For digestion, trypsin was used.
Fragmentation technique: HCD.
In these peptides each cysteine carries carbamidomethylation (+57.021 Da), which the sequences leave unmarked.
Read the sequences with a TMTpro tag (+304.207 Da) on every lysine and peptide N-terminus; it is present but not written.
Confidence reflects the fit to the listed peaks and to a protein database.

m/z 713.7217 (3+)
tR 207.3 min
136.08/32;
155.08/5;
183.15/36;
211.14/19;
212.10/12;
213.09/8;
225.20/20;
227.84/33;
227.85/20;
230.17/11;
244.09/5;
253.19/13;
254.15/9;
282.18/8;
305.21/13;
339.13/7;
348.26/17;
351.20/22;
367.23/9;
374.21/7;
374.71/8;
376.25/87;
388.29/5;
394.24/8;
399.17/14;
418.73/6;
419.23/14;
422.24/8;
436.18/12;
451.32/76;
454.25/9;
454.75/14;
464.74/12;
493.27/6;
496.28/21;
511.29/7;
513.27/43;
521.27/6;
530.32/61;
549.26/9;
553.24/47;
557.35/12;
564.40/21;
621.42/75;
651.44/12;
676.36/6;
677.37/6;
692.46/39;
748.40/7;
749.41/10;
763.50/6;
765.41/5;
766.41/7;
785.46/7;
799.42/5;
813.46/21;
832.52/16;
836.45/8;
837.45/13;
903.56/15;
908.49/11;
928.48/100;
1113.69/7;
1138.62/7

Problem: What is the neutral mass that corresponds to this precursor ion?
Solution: 2138.143 Da, obtained as 3 × (m/z − 1.00728).

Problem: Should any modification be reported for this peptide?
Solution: Yes. The peptide carries the following: phosphorylation on S10.

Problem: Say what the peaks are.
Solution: 451.32 y1, 564.40 y2, 621.42 y3, 692.46 y4, 763.50 y5, 376.25 b1, 530.32 b3, 813.46 b5, 928.48 b6, 1138.62 b8, 832.52 y6-H3PO4, 903.56 y7-H3PO4, 1113.69 y9-H3PO4, 557.35 y9-H3PO4++, 348.26 a1, 785.46 a5, 155.08 PG internal, 183.15 PL-CO internal, 211.14 PL internal, 213.09 DP internal, 282.18 PLA internal, 399.17 PWD internal, 553.24 PGPWD internal, 305.21 cleaved tag

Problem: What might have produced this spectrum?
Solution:
  APGPWDPLAS[+79.9663]AAGLK - high

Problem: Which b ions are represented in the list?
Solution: b1, b3, b5, b6 and b8.

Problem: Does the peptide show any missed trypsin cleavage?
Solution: No missed cleavages.